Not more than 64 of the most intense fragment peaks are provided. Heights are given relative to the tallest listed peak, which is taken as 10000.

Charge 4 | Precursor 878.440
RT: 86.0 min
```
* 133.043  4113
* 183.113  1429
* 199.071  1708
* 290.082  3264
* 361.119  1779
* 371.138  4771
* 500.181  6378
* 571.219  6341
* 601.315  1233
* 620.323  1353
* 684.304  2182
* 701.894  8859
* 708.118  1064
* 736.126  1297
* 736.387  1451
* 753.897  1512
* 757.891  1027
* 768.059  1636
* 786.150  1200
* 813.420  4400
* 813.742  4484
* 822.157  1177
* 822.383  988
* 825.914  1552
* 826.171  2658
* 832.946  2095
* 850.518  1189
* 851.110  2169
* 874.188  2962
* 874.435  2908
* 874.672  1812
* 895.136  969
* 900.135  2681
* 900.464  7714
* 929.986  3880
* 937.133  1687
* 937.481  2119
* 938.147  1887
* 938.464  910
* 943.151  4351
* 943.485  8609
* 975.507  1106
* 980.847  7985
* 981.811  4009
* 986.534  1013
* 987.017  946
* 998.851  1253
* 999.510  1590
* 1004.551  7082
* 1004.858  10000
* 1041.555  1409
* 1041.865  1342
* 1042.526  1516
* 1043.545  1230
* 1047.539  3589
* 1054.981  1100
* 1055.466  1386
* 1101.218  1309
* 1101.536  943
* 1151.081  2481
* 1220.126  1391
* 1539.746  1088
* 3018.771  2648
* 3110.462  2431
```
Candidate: [-17.0265]-QVC[+57.0215]EALEFLHSQNIGHFDIRPENIIYQTR
Probability correct: 0.98
Calculated mass: 3509.7150 Da
Explained intensity: 60%
Bonds covered: 15 of 28
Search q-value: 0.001
Organism: Mus musculus
Neutral mass: 3509.731 Da
Fragment assignments: 701.894 y11++; 943.485 y23+++ iso1; 980.847 y24+++; 900.464 y22+++ iso1; 500.181 b4; 571.219 b5; 371.138 b3; 813.420 y20+++; 943.151 y23+++; 133.043 Imm-C(cam); 929.986 y15++; 1047.539 y26+++; 290.082 int C[+57.0215]E; 874.188 parent-NH3++++; 874.435 parent-NH3++++ iso1; 900.135 y22+++; 826.171 y27++++ iso1; 1151.081 y19++; 684.304 b6; 851.110 y21+++; 832.946 y13++; 361.119 int C[+57.0215]EA; 825.914 y27++++; 183.113 a2; 620.323 y15+++; 601.315 y14+++; 1043.545 y17++; 1054.981 b18++; 986.534 y16++

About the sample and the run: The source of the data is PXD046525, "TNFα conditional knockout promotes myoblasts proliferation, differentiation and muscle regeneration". The sample under study is from Mus musculus. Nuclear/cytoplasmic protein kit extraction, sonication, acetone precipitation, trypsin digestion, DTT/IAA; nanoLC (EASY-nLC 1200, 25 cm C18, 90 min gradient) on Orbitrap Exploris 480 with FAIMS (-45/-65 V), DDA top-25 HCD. Enzyme: trypsin. The spectra come from Orbitrap Exploris 480, and fragmentation was by HCD.